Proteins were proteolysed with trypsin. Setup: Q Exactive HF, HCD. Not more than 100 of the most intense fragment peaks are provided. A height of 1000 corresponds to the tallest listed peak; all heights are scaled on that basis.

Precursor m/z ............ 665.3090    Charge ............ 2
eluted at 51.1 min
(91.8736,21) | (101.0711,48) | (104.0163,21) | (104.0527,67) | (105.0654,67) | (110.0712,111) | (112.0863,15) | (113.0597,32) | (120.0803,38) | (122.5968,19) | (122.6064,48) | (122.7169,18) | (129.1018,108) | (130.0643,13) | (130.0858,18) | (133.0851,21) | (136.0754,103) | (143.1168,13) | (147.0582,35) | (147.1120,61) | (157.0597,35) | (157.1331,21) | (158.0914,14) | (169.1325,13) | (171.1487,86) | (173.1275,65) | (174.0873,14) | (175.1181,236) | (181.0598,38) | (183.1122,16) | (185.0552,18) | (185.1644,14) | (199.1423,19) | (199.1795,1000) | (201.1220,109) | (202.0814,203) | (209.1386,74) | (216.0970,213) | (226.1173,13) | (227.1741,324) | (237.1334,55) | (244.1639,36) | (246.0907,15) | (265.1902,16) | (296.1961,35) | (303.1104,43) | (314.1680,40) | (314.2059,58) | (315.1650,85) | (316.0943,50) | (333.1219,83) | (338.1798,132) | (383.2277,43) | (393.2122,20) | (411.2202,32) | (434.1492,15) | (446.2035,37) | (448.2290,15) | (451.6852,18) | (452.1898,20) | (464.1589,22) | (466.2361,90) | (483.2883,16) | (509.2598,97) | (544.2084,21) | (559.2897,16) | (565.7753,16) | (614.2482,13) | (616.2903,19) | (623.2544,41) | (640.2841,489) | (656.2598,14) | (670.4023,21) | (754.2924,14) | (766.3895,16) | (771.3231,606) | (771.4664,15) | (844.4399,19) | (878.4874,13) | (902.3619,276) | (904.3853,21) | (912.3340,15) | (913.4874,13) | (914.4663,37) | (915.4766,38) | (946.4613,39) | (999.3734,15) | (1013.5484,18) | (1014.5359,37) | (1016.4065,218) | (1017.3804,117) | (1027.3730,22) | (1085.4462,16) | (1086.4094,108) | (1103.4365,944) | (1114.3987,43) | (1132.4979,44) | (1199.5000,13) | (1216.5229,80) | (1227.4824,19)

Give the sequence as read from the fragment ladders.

The precursor is at m/z 665.3090, its charge is 2+, and its neutral mass is 1328.603 Da.

y ions: C-terminus first, starting mass water plus a proton (19.018):
y1 175.1181: +156.1003 = R
y2 338.1798: +163.0617 = Y
y3 466.2361: +128.0563 = Q
y4 640.2841: +174.0480 = C(+71.04)
y5 771.3231: +131.0390 = M
y6 902.3619: +131.0388 = M
y7 1016.4065: +114.0446 = N
y8 1103.4365: +87.0300 = S
y9 1216.5229: +113.0864 = L/I
Spacing between the final y ion and MH+: 113.09 = L/I

The b-ion series, read from the N-terminus, with a start of 1.007 (one proton):
b2 227.1741: +226.1668 = perhaps L/I + L/I
b3 314.2059: +87.0318 = S
b5 559.2897: +245.0838 = a gap consistent with A + C(+71.04), or M + N

The match is LLSNMMC(+71.04)QYR (calculated mass 1328.604 Da). These steps cannot tell L from I.

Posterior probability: 99%
Fragment assignments:
- 101.0711: imm(Q)
- 104.0527: imm(M)
- 112.0863: imm(R-NH3)
- 136.0754: imm(Y)
- 158.0914: y1-NH3
- 173.1275: LS-CO internal
- 174.0873: SN-CO internal
- 175.1181: y1
- 183.1122: LS-H2O internal
- 199.1795: a2
- 201.1220: LS internal
- 202.0814: SN internal
- 227.1741: b2
- 246.0907: NM internal
- 296.1961: b3-H2O
- 303.1104: C(+71.04)Q internal
- 314.2059: b3
- 315.1650: LSN internal
- 333.1219: SNM internal
- 338.1798: y2
- 411.2202: b4-NH3
- 434.1492: MC(+71.04)Q internal
- 446.2035: LSNM internal
- 448.2290: y3-H2O
- 451.6852: y6++
- 452.1898: y6++ iso1
- 464.1589: SNMM internal
- 466.2361: y3
- 559.2897: b5
- 623.2544: y4-NH3
- 640.2841: y4
- 754.2924: y5-NH3
- 771.3231: y5
- 902.3619: y6
- 999.3734: y7-NH3
- 1016.4065: y7
- 1086.4094: y8-NH3
- 1103.4365: y8
- 1199.5000: y9-NH3
- 1216.5229: y9